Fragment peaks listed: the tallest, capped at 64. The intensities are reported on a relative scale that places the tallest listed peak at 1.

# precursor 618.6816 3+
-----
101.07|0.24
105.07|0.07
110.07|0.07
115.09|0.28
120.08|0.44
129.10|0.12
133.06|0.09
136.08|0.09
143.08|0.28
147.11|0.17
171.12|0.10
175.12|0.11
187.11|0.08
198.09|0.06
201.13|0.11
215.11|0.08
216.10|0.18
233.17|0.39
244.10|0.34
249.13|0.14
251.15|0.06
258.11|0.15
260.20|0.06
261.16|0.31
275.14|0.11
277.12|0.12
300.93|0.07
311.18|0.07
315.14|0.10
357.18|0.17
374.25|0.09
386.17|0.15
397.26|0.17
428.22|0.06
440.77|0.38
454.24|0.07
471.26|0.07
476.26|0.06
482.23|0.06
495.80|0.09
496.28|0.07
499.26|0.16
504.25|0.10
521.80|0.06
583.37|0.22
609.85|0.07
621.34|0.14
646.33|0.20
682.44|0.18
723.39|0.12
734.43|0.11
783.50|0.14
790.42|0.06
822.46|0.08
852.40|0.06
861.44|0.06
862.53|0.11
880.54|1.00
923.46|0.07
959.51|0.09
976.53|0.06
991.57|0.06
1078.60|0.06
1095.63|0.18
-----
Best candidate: AADQLFISQPTVSVHIK
Certainty: 99%
Mods: none | Chemical formula: C84H136N22O25 | Theoretical neutral mass: 1853.0047 Da | Cleavages seen: 12 of 16 | Residues whose order the peaks leave open: S8-Q9, P10-T11, S13-V14
Fragment ions:
-----
101.07|0.24 = imm(Q)
105.07|0.07 = ?
110.07|0.07 = imm(H)
115.09|0.28 = a2
120.08|0.44 = imm(F)
129.10|0.12 = y1-H2O
133.06|0.09 = ?
136.08|0.09 = ?
143.08|0.28 = b2
147.11|0.17 = y1
171.12|0.10 = ?
175.12|0.11 = ?
187.11|0.08 = VS internal
198.09|0.06 = SQ-H2O internal
201.13|0.11 = IS internal
215.11|0.08 = ?
216.10|0.18 = SQ internal
233.17|0.39 = LF-CO internal
244.10|0.34 = DQ internal
249.13|0.14 = ?
251.15|0.06 = HI internal
258.11|0.15 = b3
260.20|0.06 = y2
261.16|0.31 = LF internal
275.14|0.11 = ?
277.12|0.12 = ?
300.93|0.07 = ?
311.18|0.07 = ?
315.14|0.10 = ADQ internal
357.18|0.17 = DQL internal
374.25|0.09 = ?
386.17|0.15 = b4
397.26|0.17 = y3
428.22|0.06 = ADQL internal
440.77|0.38 = y8 2+
454.24|0.07 = ?
471.26|0.07 = a5
476.26|0.06 = FISQ internal
482.23|0.06 = b5-NH3
495.80|0.09 = y9-H2O 2+
496.28|0.07 = ?
499.26|0.16 = b5
504.25|0.10 = DQLF internal
521.80|0.06 = ?
583.37|0.22 = y5
609.85|0.07 = ?
621.34|0.14 = PTVSVH internal
646.33|0.20 = b6
682.44|0.18 = y6
723.39|0.12 = ?
734.43|0.11 = ?
783.50|0.14 = ?
790.42|0.06 = ?
822.46|0.08 = ?
852.40|0.06 = ?
861.44|0.06 = ?
862.53|0.11 = y8-H2O
880.54|1.00 = y8
923.46|0.07 = ?
959.51|0.09 = ?
976.53|0.06 = ?
991.57|0.06 = y9-NH3
1078.60|0.06 = y10-NH3
1095.63|0.18 = y10
-----

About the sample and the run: Sample details: material: bacterial cells; medium: meat simulation medium; time: exponential growth phase. Protein digestion was performed with trypsin. Acquisition: HCD on Q Exactive HF-X.